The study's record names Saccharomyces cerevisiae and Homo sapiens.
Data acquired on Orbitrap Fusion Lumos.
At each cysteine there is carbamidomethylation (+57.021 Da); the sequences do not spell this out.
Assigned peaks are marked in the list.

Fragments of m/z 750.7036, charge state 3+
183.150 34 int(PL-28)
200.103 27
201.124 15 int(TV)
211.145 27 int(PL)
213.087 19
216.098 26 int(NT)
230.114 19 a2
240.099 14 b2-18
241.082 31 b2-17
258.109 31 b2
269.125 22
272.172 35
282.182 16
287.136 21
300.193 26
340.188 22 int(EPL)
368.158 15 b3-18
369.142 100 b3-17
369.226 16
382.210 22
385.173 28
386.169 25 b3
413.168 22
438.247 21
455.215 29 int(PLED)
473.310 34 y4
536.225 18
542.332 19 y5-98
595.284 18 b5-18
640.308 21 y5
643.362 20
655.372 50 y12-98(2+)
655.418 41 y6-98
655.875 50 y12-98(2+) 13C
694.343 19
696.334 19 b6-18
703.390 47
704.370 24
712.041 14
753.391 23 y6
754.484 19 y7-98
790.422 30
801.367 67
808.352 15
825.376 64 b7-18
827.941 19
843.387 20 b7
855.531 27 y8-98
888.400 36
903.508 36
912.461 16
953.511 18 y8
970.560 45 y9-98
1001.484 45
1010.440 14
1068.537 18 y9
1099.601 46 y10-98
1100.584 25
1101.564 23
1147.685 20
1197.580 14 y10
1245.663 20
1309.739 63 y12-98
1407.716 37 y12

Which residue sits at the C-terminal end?
The residue is lysine (K).

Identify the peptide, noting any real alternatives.
* QEQINTEPLEDTVLS(+79.97)PTKK | strong, 95%

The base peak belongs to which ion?
m/z 369.142 corresponds to b3-17, i.e. the first 3 residues (QEQ), charge 1+ after loss of ammonia.

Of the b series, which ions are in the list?
b2, b3 and b7.

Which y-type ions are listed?
y4, y5, y6, y8, y9, y10 and y12.

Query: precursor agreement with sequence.
Calculated m/z: 750.7016; error: +2.7 ppm.